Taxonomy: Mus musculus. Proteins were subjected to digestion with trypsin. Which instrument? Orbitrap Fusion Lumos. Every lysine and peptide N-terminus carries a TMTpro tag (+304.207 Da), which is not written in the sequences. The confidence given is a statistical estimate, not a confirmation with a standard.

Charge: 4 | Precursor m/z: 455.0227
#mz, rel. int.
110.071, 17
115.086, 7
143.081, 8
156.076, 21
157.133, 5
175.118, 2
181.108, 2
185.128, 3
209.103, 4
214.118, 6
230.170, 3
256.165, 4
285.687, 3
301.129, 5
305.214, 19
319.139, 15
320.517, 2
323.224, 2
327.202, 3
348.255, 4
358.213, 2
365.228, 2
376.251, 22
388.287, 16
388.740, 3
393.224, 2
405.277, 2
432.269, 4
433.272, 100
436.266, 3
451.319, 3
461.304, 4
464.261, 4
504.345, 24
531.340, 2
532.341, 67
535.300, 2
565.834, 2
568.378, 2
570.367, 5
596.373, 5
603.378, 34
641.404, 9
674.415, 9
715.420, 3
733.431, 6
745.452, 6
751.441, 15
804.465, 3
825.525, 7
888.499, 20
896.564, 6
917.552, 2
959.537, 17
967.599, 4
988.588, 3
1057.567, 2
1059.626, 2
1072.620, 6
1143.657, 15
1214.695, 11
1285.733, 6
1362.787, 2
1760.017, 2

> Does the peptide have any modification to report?
None.

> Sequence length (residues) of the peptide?
Number of residues: 12.

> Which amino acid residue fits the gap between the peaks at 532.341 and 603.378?
gap=71.037; residue=alanine (A); residue mass=71.037

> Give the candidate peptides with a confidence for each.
{"AGVAAALAHKYH": 0.99}

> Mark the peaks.
110.07 -> Imm-H | 115.09 -> int AA-CO | 143.08 -> int AA | 156.08 -> y(1) | 157.13 -> int AL-CO | 181.11 -> int AH-CO | 185.13 -> int AL | 209.10 -> int AH | 214.12 -> int AAA | 256.17 -> int AAL | 301.13 -> y(2)-H2O | 305.21 -> tag ion | 319.14 -> y(2) | 320.52 -> y(5)^3 | 327.20 -> int AAAL | 348.26 -> a(1) | 358.21 -> y(6)^3 | 376.25 -> b(1) | 393.22 -> int ALAH | 405.28 -> a(2) | 433.27 -> b(2) | 504.35 -> a(3) | 532.34 -> b(3) | 568.38 -> int KY-CO | 570.37 -> int HK | 596.37 -> int KY | 603.38 -> b(4) | 641.40 -> int AHK | 674.42 -> b(5) | 733.43 -> y(3)-H2O | 745.45 -> b(6) | 751.44 -> y(3) | 804.47 -> int AHKY | 888.50 -> y(4) | 959.54 -> y(5) | 1072.62 -> y(6) | 1143.66 -> y(7) | 1214.70 -> y(8) | 1285.73 -> y(9)

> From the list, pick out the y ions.
y1, y2, y3, y4, y5, y6, y7, y8 and y9.